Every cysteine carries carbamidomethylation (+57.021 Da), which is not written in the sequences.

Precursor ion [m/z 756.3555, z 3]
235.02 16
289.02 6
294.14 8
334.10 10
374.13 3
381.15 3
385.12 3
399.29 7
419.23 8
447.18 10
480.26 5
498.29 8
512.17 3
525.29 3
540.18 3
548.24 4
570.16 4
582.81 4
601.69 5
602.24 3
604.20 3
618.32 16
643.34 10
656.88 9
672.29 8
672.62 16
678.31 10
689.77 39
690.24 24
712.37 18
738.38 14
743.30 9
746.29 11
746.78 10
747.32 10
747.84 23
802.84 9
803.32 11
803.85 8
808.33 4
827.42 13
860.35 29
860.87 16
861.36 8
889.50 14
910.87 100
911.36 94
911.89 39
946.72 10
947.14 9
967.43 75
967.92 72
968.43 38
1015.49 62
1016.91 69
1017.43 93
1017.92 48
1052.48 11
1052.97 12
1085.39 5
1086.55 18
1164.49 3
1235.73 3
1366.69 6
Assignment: YAVLTDILGDEDHLGDMDFK, confident
Theoretical neutral mass: 2266.0464 Da | Precursor error: -0.7 ppm | Backbone bonds with an ion: 12 of 19 | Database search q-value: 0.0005 | Observed mass: 2266.045 Da | Order not fixed by the main ion series: D10-L14, G15-D16, M17-D18, F19-K20
Matched peaks:
b2	235.02
y2	294.14
b3	334.10
a4	419.23
b4	447.18
y4	540.18
b5	548.24
y12++	689.77
y6	712.37
y13++	746.29
y14++	803.32
y7-NH3	808.33
y15++	860.35
b8	889.50
y16++	910.87
b9	946.72
y17++	967.43
y18++	1017.43
y19++	1052.97

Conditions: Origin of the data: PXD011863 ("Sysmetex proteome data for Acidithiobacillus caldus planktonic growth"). Species of origin: Acidithiobacillus caldus. Part of a biomining project studying planktonic and mineral-attached (biofilm) cells of acidophilic bacteria during chalcopyrite bioleaching, alone or in combinations and inoculation orders. This dataset holds proteomes of planktonic Acidithiobacillus caldus cells. Recorded for this sample: material: planktonic cells. The proteins underwent trypsin digestion. The instrument in this experiment was LTQ Orbitrap Elite. Fragment masses are of low resolution, good to about 0.5 m/z.